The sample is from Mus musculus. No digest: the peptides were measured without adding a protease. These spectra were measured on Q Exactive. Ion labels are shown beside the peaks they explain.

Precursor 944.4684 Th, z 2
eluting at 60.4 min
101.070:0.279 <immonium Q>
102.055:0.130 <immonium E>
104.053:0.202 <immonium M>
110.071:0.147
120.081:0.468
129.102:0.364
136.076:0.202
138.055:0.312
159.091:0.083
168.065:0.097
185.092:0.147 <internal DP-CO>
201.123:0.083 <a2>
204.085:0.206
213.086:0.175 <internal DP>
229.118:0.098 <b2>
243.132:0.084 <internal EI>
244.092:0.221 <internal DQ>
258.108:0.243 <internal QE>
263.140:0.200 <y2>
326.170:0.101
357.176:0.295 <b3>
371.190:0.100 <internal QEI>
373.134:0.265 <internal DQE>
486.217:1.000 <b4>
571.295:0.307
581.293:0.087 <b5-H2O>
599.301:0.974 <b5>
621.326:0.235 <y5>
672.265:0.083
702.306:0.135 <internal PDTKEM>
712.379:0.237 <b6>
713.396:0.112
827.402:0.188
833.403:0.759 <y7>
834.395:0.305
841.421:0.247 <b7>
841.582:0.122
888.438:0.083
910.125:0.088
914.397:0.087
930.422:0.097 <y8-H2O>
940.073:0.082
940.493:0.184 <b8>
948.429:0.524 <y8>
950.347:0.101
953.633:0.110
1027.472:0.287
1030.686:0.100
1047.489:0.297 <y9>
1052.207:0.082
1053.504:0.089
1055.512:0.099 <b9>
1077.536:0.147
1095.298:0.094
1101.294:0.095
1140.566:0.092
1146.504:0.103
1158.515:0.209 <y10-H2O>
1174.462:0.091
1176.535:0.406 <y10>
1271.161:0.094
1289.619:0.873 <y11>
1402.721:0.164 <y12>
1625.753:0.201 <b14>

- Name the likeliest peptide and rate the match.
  {"LDQEIIEVDPDTKEML": 0.99}

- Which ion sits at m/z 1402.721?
  The identity of the m/z 1402.721 peak is y12: the last 12 residues (IIEVDPDTKEML), charge 1+.

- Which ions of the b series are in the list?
  b2, b3, b4, b5, b6, b7, b8, b9 and b14.